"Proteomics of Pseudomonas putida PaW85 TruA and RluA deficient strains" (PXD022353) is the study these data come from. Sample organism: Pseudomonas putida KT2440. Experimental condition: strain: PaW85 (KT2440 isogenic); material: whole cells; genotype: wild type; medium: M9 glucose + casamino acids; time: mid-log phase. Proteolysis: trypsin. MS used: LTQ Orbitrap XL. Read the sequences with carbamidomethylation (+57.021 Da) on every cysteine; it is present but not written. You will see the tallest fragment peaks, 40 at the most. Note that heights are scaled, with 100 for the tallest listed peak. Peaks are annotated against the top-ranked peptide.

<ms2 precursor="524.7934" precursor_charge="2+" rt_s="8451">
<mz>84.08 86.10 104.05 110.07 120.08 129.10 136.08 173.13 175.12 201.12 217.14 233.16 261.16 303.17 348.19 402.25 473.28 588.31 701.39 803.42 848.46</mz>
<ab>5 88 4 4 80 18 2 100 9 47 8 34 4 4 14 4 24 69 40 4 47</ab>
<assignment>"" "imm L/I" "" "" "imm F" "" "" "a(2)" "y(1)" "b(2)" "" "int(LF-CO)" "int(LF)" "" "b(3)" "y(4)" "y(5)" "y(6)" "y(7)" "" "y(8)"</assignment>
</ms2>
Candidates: {"SLFIDAAGVR": 0.99}
Formula: C47H77N13O14; Calculated mass: 1047.5713 Da; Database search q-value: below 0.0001; Organism: Pseudomonas putida; Precursor neutral mass: 1047.572 Da; Order not shown by the fragments: S1-L2, A7-V9